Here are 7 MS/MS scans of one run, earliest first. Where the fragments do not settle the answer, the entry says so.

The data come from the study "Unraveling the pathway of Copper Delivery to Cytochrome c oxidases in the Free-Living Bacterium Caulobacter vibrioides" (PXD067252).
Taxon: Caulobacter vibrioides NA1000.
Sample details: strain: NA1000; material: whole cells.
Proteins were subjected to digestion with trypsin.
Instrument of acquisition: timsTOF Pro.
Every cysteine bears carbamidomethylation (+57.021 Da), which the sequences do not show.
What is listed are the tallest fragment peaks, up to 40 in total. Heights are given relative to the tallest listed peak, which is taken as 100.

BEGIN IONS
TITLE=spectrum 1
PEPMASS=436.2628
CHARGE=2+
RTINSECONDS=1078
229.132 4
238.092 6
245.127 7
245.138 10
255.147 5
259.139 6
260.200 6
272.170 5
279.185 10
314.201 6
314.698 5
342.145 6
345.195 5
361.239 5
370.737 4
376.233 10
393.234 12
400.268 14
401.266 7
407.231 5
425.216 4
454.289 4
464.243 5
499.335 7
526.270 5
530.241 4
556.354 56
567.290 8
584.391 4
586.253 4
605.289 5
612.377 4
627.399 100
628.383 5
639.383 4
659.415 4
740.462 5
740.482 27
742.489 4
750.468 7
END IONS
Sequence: MLAGVKPR [confident, 99%]
Fragment annotation: 255.15 (y2-NH3), 272.17 (y2), 314.20 (y6^2), 370.74 (y7^2), 400.27 (y3), 499.34 (y4), 556.35 (y5), 627.40 (y6), 740.48 (y7)

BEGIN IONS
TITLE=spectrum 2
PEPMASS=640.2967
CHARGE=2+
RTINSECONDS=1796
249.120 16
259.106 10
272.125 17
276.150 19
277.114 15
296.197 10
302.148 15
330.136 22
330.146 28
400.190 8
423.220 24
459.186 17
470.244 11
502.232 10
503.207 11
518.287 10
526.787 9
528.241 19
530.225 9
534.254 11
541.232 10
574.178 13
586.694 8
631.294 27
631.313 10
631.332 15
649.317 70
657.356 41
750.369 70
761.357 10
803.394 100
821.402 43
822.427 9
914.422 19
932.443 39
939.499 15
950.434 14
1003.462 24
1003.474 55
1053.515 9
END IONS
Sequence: EFAE[Dehydrated]ATPEFEK [fairly confident, 85%]
Fragment annotation: 249.12 (a2), 259.11 (b2-H2O), 276.15 (y2), 277.11 (b2), 330.15 (b3-H2O), 423.22 (y3), 459.19 (b4), 502.23 (y9^2), 530.23 (b5), 534.25 (y4-H2O), 631.29 (prec-H2O^2), 631.31 (y5-H2O), 649.32 (y5), 750.37 (y6), 803.39 (y7-H2O), 821.40 (y7), 914.42 (y8-H2O), 932.44 (y8), 1003.47 (y9)

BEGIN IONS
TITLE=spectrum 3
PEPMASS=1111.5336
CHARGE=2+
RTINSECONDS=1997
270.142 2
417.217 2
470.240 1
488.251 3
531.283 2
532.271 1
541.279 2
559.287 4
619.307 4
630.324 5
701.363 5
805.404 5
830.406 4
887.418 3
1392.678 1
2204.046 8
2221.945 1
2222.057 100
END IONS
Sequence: PTAFAAAAEGGSASVESVSGADAAK [fairly confident, 90%]
Fragment annotation: 270.14 (b3), 417.22 (b4), 470.24 (b5-H2O), 488.25 (b5), 532.27 (y6), 541.28 (b6-H2O), 559.29 (b6), 619.31 (y7), 630.32 (b7), 701.36 (b8), 805.40 (y9), 830.41 (b9), 887.42 (b10), 1392.68 (y16), 2222.06 (prec)

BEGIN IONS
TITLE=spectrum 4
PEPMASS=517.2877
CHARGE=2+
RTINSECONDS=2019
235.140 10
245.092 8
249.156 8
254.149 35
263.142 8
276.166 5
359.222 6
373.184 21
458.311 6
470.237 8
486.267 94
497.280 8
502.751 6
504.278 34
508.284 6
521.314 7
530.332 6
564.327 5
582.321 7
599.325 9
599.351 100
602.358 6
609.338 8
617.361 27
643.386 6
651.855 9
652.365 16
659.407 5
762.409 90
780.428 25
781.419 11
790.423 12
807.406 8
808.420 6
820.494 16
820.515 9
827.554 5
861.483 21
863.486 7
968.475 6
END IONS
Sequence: no peptide assigned

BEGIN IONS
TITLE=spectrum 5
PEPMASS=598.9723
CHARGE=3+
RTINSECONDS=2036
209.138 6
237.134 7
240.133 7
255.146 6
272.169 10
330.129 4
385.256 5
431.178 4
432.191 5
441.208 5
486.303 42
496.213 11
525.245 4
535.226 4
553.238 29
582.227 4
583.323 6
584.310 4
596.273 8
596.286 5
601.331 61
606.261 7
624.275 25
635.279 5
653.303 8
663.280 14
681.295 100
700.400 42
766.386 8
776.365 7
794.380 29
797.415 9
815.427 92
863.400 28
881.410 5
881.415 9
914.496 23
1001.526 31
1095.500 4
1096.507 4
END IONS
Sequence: HVGS[Dehydrated]SSGSLSVDVDTIPR [doubtful, 30%] / HVGSS[Dehydrated]SGSLSVDVDTIPR [doubtful, 30%] / HVGSSS[Dehydrated]GSLSVDVDTIPR [doubtful, 15%] / HVGSSSGS[Dehydrated]LSVDVDTIPR [doubtful, 15%]
The peaks do not settle the modification site.
Fragment annotation for the leading candidate: 209.14 (a2), 237.13 (b2), 255.15 (y2-NH3), 272.17 (y2), 330.13 (int DVD), 385.26 (y3), 431.18 (int DVDT), 441.21 (b10^2), 486.30 (y4), 583.32 (y5-H2O), 584.31 (y5-NH3), 601.33 (y5), 653.30 (a8), 663.28 (b8-H2O), 681.30 (b8), 700.40 (y6), 766.39 (a9), 776.37 (b9-H2O), 794.38 (b9), 797.42 (y7-H2O), 815.43 (y7), 863.40 (b10-H2O), 881.41 (b10), 914.50 (y8), 1001.53 (y9), 1095.50 (b12), 1096.51 (b12 M+1)

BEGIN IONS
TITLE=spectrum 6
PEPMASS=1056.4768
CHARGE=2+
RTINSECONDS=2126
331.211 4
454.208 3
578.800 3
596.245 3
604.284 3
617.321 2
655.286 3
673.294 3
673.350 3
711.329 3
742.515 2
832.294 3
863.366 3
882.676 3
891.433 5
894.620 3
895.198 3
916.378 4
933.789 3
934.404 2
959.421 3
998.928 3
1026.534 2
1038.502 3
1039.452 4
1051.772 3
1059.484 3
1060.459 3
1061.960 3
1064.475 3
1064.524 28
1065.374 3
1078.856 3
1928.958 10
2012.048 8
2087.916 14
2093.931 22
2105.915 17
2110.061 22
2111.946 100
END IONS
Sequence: MIGSGGTSPFGNN[Deamidated]GYNPEGVR [leaning, 75%] / MIGSGGTSPFGN[Deamidated]NGYNPEGVR [doubtful, 5%]
The peaks do not settle the modification site.
Fragment annotation for the leading candidate: 331.21 (y3), 604.28 (b7), 673.29 (b8-H2O), 711.33 (y13^2), 891.43 (y8), 934.40 (y19^2), 2111.95 (prec)

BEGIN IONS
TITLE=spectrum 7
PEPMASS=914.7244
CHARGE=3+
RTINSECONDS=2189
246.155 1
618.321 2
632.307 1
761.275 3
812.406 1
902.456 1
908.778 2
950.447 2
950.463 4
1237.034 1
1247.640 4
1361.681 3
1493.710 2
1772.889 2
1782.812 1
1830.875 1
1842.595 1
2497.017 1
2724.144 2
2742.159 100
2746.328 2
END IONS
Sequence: GPDGCCIEAGPDEIGECIGHIGSDAR [tentative, 60%]
Fragment annotation: 246.16 (y2), 618.32 (y6), 812.41 (y8), 1237.03 (y23^2), 1782.81 (y17), 2497.02 (b24), 2742.16 (prec)